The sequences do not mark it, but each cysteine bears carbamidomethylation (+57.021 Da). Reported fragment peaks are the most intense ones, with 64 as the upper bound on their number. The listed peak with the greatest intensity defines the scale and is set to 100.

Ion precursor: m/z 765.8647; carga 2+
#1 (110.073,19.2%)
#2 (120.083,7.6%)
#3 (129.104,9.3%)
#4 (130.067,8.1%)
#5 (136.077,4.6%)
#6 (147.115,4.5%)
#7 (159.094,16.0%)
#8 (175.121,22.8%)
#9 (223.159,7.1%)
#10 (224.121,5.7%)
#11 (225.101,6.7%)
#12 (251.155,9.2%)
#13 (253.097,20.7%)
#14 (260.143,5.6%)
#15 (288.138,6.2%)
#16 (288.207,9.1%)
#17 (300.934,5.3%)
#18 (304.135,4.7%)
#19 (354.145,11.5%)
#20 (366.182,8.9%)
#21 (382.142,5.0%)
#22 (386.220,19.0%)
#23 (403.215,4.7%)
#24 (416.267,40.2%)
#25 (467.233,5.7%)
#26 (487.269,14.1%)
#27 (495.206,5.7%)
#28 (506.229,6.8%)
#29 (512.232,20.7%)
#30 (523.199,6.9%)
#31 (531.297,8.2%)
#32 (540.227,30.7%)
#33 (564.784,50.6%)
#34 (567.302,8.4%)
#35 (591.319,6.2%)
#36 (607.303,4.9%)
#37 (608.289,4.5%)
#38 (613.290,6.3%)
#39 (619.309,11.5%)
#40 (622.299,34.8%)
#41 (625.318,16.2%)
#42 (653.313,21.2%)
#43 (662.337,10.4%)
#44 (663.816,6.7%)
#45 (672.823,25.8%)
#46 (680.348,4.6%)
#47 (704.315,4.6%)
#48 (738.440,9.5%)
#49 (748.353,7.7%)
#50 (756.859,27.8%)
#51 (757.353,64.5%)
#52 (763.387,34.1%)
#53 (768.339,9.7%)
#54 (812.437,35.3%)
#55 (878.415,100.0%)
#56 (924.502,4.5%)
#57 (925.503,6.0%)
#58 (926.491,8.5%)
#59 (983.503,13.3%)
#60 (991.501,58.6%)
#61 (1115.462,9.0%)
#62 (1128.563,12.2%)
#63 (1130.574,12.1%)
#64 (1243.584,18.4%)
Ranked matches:
1. WTDHIDTMDQLR: 99%
Chemical formula: C65H99N19O22S
Calculated mass: 1529.6933 Da
Precursor mass error: +14.1 ppm
Share of listed intensity explained: 75%
Bonds covered: 11 of 11
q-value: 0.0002
Precursor neutral mass: 1529.715 Da
Residues whose order the peaks leave open: none
Matched peaks:
ion	m/z
imm. H	110.073
imm. W	159.094
y1	175.121
int(HI-CO)	223.159
int(DH-CO)	225.101
int(HI)	251.155
int(DH)	253.097
a2	260.143
b2	288.138
y2	288.207
int(TDH)	354.145
int(DHI)	366.182
y3	416.267
int(TDHI)	467.233
a4	512.232
y4	531.297
b4	540.227
y9++	564.784
y10-H2O++	613.290
y10++	622.299
a5	625.318
b5	653.313
y5	662.337
y11-H2O++	663.816
y11++	672.823
p-H2O++	756.859
p-NH3++	757.353
y6	763.387
b6	768.339
y7	878.415
y8	991.501
b9	1115.462
y9	1128.563
y10	1243.584

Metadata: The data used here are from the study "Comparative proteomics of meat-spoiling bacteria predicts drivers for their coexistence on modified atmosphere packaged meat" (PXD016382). Conditions of this sample: material: bacterial cells; medium: meat simulation medium; time: exponential growth phase. Enzyme used for proteolysis: trypsin. The spectra come from Q Exactive HF-X, and fragmentation was by HCD.